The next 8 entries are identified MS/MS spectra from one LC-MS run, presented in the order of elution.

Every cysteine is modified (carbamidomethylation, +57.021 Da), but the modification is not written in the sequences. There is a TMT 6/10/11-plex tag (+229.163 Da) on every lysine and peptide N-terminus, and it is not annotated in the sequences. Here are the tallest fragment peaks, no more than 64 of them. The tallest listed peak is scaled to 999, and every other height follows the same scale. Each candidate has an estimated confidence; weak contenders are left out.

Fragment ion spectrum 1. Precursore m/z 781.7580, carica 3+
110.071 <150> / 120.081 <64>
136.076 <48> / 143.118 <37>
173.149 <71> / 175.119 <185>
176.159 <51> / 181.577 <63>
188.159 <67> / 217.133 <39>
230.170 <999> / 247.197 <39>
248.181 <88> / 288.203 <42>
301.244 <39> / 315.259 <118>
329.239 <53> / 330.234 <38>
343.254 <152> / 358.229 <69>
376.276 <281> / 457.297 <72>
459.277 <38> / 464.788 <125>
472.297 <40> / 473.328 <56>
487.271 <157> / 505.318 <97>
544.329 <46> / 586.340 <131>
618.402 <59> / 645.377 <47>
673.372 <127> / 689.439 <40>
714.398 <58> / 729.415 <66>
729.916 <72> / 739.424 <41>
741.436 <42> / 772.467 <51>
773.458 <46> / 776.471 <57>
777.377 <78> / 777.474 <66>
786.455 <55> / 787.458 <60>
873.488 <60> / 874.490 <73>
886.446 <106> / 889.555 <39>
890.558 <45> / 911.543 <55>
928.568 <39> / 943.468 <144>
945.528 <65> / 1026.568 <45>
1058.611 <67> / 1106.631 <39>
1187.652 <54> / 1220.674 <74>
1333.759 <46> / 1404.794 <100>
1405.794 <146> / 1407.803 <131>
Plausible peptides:
- QEVQGDGPFLDGINVTIRR (90%)
PTMs: only the fixed ones | Calculated mass: 2342.2545 Da | Intensity explained: 42%
Assignments:
- 120.081: immonium F
- 175.119: y1
- 230.170: whole tag
- 330.234: a1
- 358.229: b1
- 459.277: a2
- 464.788: y8^2+
- 487.271: b2
- 586.340: b3
- 714.398: b4
- 729.415: y13^2+
- 729.916: y13^2+ iso1
- 741.436: y6-NH3
- 886.446: b6
- 911.543: y8-NH3
- 928.568: y8
- 943.468: b7
- 1026.568: y9-NH3
Apparently also in the isolation window: LNSELSALEK (2+, m/z 781.46): y1 376.276, b2 457.297, y2 505.318, b3 544.329, y3 618.402, b4 673.372, y4 689.439, y5 776.471, b5 786.455, b6 873.488, y6 889.555

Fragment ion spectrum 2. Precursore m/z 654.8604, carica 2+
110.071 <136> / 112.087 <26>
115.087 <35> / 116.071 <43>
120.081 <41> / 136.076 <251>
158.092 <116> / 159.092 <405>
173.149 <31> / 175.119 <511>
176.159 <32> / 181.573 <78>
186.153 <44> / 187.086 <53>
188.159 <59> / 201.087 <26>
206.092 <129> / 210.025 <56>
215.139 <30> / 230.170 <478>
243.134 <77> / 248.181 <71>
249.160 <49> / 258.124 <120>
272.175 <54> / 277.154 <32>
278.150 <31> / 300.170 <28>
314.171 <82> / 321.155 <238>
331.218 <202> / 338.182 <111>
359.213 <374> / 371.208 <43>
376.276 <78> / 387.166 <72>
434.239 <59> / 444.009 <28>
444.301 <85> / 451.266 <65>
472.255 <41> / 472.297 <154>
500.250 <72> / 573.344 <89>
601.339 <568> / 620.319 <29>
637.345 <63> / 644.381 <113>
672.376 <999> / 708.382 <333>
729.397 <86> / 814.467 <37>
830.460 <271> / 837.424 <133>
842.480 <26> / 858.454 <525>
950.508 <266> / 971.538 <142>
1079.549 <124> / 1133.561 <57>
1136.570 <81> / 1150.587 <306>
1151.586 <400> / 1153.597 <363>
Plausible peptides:
- EIEAWIYR (99%)
PTMs: only the fixed ones | Calculated mass: 1307.7077 Da | Intensity explained: 75%
Assignments:
- 112.087: immonium R-NH3
- 136.076: immonium Y
- 158.092: y1-NH3
- 159.092: immonium W
- 175.119: y1
- 201.087: EA internal
- 215.139: IE-CO internal
- 230.170: whole tag
- 243.134: IE internal
- 249.160: IY-CO internal
- 258.124: AW internal
- 272.175: WI-CO internal
- 277.154: IY internal
- 300.170: WI internal
- 314.171: IEA internal
- 321.155: y2-NH3
- 331.218: a1
- 338.182: y2
- 359.213: b1
- 371.208: AWI internal
- 387.166: EAW internal
- 434.239: y3-NH3
- 444.301: a2
- 451.266: y3
- 472.297: b2
- 500.250: IEAW internal
- 573.344: a3
- 601.339: b3
- 620.319: y4-NH3
- 637.345: y4
- 644.381: a4
- 672.376: b4
- 708.382: y5
- 830.460: a5
- 837.424: y6
- 858.454: b5
- 950.508: y7
- 971.538: b6

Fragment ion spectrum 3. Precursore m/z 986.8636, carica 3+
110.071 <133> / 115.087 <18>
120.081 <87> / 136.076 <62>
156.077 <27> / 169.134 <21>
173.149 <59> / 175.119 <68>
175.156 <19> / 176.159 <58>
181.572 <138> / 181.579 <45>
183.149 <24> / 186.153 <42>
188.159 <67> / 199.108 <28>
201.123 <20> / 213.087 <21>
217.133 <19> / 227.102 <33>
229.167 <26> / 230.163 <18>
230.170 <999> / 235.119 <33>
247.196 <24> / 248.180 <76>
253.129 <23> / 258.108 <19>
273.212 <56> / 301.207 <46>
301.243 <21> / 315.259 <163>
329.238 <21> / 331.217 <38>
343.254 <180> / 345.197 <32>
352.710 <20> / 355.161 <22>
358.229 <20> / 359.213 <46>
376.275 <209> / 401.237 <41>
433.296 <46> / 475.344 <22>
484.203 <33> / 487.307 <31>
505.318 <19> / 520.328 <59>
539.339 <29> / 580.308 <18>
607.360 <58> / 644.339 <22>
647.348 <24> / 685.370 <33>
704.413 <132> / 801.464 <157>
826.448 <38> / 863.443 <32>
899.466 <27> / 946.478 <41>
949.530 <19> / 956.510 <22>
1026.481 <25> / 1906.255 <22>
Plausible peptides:
- LPEQELSRADEVEALTFPPSSGK (90%)
PTMs: only the fixed ones | Calculated mass: 2957.5752 Da | Intensity explained: 57%
Assignments:
- 120.081: immonium F
- 230.170: whole tag
- 315.259: a1
- 343.254: b1
- 352.710: y5^2+
- 355.161: PEQ internal
- 376.275: y1
- 401.237: y6^2+
- 433.296: y2
- 484.203: PEQE internal
- 520.328: y3
- 607.360: y4
- 704.413: y5
- 801.464: y6
- 826.448: b5
- 863.443: b13^2+

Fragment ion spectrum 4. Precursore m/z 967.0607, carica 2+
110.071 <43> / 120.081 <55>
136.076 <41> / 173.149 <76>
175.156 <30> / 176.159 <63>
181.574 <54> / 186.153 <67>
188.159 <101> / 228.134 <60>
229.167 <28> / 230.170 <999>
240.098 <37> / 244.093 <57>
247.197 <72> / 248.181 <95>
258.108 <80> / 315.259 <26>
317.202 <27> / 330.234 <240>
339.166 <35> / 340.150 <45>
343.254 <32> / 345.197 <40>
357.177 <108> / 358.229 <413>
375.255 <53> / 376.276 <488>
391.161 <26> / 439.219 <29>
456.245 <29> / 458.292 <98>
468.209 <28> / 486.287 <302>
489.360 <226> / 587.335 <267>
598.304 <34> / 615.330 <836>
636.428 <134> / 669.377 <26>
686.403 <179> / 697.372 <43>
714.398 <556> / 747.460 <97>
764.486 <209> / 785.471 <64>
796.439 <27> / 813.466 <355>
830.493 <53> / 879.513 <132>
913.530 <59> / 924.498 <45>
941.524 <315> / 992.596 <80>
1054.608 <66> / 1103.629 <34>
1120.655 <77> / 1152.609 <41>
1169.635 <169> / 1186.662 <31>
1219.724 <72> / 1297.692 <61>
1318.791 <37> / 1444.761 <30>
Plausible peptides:
- QQEVVQIDQFLK (99%)
PTMs: only the fixed ones | Calculated mass: 1932.1086 Da | Intensity explained: 87%
Assignments:
- 120.081: immonium F
- 228.134: VQ internal
- 230.170: whole tag
- 240.098: QE-H2O internal
- 244.093: DQ internal
- 258.108: QE internal
- 330.234: a1
- 339.166: QEV-H2O internal
- 357.177: QEV internal
- 358.229: b1
- 376.276: y1
- 391.161: DQF internal
- 456.245: QEVV internal
- 458.292: a2
- 486.287: b2
- 489.360: y2
- 587.335: a3
- 598.304: b3-NH3
- 615.330: b3
- 636.428: y3
- 686.403: a4
- 697.372: b4-NH3
- 714.398: b4
- 747.460: y4-NH3
- 764.486: y4
- 785.471: a5
- 796.439: b5-NH3
- 813.466: b5
- 879.513: y5
- 913.530: a6
- 924.498: b6-NH3
- 941.524: b6
- 992.596: y6
- 1054.608: b7
- 1103.629: y7-NH3
- 1120.655: y7
- 1152.609: b8-NH3
- 1169.635: b8
- 1219.724: y8
- 1297.692: b9
- 1318.791: y9
- 1444.761: b10

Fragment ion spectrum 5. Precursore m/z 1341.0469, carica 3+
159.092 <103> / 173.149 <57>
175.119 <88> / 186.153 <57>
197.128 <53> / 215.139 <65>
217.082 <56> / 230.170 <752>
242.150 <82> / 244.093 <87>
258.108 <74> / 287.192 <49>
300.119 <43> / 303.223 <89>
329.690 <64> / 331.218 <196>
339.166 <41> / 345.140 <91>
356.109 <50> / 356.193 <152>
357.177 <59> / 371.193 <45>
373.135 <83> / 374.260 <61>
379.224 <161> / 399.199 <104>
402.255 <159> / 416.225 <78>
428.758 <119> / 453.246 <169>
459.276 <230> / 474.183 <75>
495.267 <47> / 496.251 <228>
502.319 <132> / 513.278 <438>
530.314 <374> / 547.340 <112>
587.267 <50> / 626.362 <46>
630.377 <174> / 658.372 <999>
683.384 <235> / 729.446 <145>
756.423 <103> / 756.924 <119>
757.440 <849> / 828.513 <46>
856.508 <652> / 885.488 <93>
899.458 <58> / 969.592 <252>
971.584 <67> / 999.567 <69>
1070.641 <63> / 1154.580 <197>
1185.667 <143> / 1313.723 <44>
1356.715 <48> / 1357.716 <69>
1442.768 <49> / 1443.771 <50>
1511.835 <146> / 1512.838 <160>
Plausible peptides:
- TAGAQVVLTDQELQLWPSDLDKPSASEGLPPGSR (99%)
PTMs: only the fixed ones | Calculated mass: 4020.1210 Da | Intensity explained: 88%
Assignments:
- 159.092: immonium W
- 175.119: y1
- 197.128: LT-H2O internal
- 215.139: LT internal
- 217.082: TD internal
- 230.170: whole tag
- 242.150: LQ internal
- 244.093: DQ internal
- 258.108: QE internal
- 300.119: PSD internal
- 303.223: a1
- 331.218: b1
- 339.166: PPGS internal
- 345.140: TDQ internal
- 356.193: GAQV internal
- 371.193: QEL internal
- 373.135: DQE internal
- 374.260: a2
- 399.199: y4-NH3
- 402.255: b2
- 416.225: y4
- 459.276: b3
- 474.183: TDQE internal
- 495.267: y5-H2O
- 496.251: y5-NH3
- 502.319: a4
- 513.278: y5
- 530.314: b4
- 626.362: y6
- 630.377: a5
- 658.372: b5
- 683.384: y7
- 729.446: a6
- 756.423: y13^2+
- 756.924: y13^2+ iso1
- 757.440: b6
- 828.513: a7
- 856.508: b7
- 885.488: PSDLDK internal
- 899.458: y9
- 969.592: b8
- 1070.641: b9
- 1154.580: y12
- 1185.667: b10
- 1313.723: b11
- 1442.768: b12
- 1443.771: b12 iso1
- 1511.835: y13
- 1512.838: y13 iso1

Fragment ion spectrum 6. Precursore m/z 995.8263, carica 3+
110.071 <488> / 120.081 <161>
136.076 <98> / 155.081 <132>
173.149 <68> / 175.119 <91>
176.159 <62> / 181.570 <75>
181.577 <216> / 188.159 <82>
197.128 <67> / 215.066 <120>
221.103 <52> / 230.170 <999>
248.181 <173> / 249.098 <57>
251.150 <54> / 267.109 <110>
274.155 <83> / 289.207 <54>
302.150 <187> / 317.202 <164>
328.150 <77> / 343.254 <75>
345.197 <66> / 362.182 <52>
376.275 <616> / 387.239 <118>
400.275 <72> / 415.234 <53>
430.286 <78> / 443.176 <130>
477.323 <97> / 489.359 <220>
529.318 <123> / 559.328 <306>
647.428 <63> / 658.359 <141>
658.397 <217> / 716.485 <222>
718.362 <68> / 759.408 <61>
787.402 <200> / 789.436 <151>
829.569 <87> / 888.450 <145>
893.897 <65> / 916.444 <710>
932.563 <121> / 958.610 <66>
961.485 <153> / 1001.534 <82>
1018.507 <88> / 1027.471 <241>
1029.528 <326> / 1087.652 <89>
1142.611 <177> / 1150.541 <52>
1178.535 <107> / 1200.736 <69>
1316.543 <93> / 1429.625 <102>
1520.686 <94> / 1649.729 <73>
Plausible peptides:
- GIEEEEILPGFILCEPSNLCHSGR (90%)
PTMs: only the fixed ones | Calculated mass: 2984.4575 Da | Intensity explained: 46%
Assignments:
- 110.071: immonium H
- 120.081: immonium F
- 175.119: y1
- 230.170: whole tag
- 302.150: PGF internal
- 400.275: b2
- 415.234: LPGF internal
- 529.318: b3
- 658.359: b4
- 759.408: a5
- 787.402: b5
- 888.450: a6
- 916.444: b6
- 1001.534: a7
- 1027.471: y9
- 1029.528: b7
- 1142.611: b8
- 1316.543: y11
- 1429.625: y12

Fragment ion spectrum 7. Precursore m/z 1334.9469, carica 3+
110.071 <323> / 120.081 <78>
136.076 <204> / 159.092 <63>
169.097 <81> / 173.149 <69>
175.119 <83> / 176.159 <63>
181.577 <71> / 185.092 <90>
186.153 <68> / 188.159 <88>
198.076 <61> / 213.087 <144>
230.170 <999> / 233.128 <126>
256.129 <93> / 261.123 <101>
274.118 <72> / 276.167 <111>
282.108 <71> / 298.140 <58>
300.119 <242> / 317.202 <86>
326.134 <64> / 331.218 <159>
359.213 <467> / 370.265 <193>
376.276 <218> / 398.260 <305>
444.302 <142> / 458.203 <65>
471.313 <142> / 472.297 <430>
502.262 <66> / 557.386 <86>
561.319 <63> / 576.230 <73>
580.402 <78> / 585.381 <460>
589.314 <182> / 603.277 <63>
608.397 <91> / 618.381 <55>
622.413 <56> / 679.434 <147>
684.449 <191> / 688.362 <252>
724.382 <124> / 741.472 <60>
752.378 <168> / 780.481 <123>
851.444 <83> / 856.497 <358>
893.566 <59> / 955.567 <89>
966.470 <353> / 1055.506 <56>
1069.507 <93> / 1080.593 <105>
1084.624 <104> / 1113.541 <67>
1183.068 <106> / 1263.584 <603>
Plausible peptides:
- STGNYVDFYSAARPYSELNYETSHYPASPDSWV (90%)
PTMs: only the fixed ones | Calculated mass: 4001.8223 Da | Intensity explained: 30%
Assignments:
- 110.071: immonium H
- 120.081: immonium F
- 136.076: immonium Y
- 159.092: immonium W
- 230.170: whole tag
- 317.202: b1
- 561.319: a4
- 589.314: b4
- 603.277: y5
- 724.382: a5
- 752.378: b5
- 851.444: b6
- 966.470: b7
- 1069.507: b17^2+
- 1113.541: b8
- 1183.068: b19^2+

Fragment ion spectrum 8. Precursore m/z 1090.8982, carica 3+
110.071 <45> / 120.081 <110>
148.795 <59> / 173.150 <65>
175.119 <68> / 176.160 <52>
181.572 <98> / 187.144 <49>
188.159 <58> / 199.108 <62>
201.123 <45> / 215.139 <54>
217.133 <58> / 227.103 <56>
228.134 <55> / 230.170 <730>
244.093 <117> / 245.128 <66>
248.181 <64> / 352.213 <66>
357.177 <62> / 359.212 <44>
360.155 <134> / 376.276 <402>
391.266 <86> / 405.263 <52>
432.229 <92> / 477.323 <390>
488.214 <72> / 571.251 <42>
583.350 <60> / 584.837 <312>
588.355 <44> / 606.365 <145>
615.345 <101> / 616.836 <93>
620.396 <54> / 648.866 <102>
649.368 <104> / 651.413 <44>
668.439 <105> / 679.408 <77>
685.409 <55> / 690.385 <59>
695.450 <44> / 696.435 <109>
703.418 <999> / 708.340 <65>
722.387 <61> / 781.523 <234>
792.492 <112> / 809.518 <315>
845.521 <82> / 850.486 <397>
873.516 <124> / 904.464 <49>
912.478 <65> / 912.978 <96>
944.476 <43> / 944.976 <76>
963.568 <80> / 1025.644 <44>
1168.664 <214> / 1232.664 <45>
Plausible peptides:
- M(+15.99)RNIIPFDQM(+15.99)TIDDLNEIFPETK (90%)
PTMs: oxidation on M1 and oxidation on M10 | Calculated mass: 3269.6718 Da | Intensity explained: 59%
Assignments:
- 120.081: immonium F
- 230.170: whole tag
- 352.213: y4^2+
- 357.177: LNE internal
- 360.155: PFD internal
- 376.276: y1
- 477.323: y2
- 488.214: PFDQ internal
- 583.350: b3-CH4SO
- 588.355: y3-H2O
- 606.365: y3
- 616.836: b8^2+
- 685.409: y4-H2O
- 696.435: b4-CH4SO
- 703.418: y4
- 809.518: b5-CH4SO
- 845.521: a5
- 850.486: y5
- 873.516: b5
- 963.568: y6
- 1168.664: b8-CH4SO
- 1232.664: b8

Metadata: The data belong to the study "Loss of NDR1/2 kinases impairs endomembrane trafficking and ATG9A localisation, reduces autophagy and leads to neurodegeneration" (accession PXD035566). Taxonomy: Mus musculus. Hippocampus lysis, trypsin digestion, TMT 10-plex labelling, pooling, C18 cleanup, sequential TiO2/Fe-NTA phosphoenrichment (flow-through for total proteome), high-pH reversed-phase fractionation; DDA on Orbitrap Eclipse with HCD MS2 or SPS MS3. enzyme=trypsin. Precursors were fragmented using HCD; instrument: Orbitrap Eclipse.